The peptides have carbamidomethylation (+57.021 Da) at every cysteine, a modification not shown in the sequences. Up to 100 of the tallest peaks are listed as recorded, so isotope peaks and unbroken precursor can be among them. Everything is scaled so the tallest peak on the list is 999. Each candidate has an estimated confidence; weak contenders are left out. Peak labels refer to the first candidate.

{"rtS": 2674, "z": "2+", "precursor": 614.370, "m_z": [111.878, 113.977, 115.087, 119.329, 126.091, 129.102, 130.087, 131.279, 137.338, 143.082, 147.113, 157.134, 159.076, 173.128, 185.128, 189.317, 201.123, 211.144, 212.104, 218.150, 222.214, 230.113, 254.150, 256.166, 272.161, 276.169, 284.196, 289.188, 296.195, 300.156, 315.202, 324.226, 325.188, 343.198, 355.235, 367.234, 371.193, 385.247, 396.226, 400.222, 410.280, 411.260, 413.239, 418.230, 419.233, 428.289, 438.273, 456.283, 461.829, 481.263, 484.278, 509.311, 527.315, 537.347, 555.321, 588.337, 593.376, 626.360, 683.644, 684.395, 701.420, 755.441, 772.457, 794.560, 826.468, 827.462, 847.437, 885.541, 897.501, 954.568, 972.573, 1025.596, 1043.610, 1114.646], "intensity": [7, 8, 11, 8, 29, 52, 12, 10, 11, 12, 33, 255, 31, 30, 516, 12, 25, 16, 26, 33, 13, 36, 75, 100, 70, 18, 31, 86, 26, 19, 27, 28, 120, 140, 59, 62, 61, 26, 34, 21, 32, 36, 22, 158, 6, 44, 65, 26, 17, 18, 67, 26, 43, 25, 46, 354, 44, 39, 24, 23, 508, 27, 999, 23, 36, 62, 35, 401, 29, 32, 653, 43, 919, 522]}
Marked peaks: 147.113 y1+ | 218.150 y2+ | 289.188 y3+ | 418.230 y4+ | 588.337 y5+ | 701.420 y6+ | 772.457 y7+ | 885.541 y8+ | 972.573 y9+ | 1043.610 y10+ | 1114.646 y11+ | 185.128 b2+ | 256.166 b3+ | 343.198 b4+ | 456.283 b5+ | 527.315 b6+ | 129.102 y1-H2O+ | 130.087 y1-NH3+ | 201.123 y2-NH3+ | 272.161 y3-NH3+ | 400.222 y4-H2O+ | 684.395 y6-NH3+ | 954.568 y9-H2O+ | 1025.596 y10-H2O+ | 325.188 b4-H2O+ | 438.273 b5-H2O+ | 509.311 b6-H2O+ | 157.134 a2+ | 315.202 a4+ | 428.289 a5+ | 115.087 internal AA-CO | 143.082 internal AA | 159.076 internal AS | 212.104 internal AAS-H2O | 230.113 internal AAS | 284.196 internal LK(+42.01) | 300.156 internal K(+42.01)E | 355.235 internal ALK(+42.01) | 371.193 internal K(+42.01)EA | 385.247 internal SLAL | 413.239 internal LK(+42.01)E | 484.278 internal ALK(+42.01)E | 126.091 imm K(ac)-NH3 | 419.233 y4+ isotope
Peptide candidates: {"IAASLALK(+42.01)EAAK": "fairly high"}
Molecular formula: C55H98N14O17
Share of listed intensity explained: 89%
Neutral mass: 1226.725 Da

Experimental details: The sample was obtained from Staphylococcus aureus. Protease used: trypsin. The mass spectrometer used for acquisition was Orbitrap Fusion Lumos.